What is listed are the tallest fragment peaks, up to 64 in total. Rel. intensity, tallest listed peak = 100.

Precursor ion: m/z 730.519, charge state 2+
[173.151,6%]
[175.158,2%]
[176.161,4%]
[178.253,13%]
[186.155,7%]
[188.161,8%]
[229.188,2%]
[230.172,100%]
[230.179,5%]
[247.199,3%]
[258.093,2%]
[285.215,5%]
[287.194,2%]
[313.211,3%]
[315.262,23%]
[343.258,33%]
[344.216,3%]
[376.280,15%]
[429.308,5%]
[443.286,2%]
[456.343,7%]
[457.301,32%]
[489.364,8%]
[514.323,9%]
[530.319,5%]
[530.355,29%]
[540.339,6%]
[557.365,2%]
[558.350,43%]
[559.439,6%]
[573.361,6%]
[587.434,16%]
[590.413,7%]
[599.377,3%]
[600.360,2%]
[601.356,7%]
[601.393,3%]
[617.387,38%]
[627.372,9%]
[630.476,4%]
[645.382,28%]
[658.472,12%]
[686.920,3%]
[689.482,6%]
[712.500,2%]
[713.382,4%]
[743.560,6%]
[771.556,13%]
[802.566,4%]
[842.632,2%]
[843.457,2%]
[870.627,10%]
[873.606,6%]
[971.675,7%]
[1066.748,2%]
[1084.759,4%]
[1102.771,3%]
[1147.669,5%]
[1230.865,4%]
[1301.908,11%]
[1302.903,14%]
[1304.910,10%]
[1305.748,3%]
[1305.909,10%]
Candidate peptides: {"(tmt)-K(tmt)AIVTLK(tmt)": "firm"}
Chemical formula: C60[13C]12H129N12[15N]3O15 | Calculated monoisotopic mass: 1459.0106 Da | Explained intensity: 35% | Cleavages seen: 6 of 6 | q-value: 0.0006
Explained peaks: 230.172: cleaved tag; 376.280: y1; 489.364: y2; 559.439: a1; 587.434: b1; 590.413: y3; 630.476: a2; 658.472: b2; 689.482: y4; 743.560: a3; 771.556: b3; 802.566: y5; 842.632: a4; 870.627: b4; 873.606: y6; 971.675: b5; 1066.748: b6-H2O; 1084.759: b6

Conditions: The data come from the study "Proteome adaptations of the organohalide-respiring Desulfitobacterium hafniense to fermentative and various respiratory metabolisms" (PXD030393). The material is from Desulfitobacterium hafniense DCB-2. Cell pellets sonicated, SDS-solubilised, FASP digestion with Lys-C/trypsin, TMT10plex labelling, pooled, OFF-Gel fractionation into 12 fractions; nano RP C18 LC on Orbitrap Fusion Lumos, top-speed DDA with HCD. Proteolysis: trypsin. Fragmentation: HCD; instrument: Orbitrap Fusion Lumos.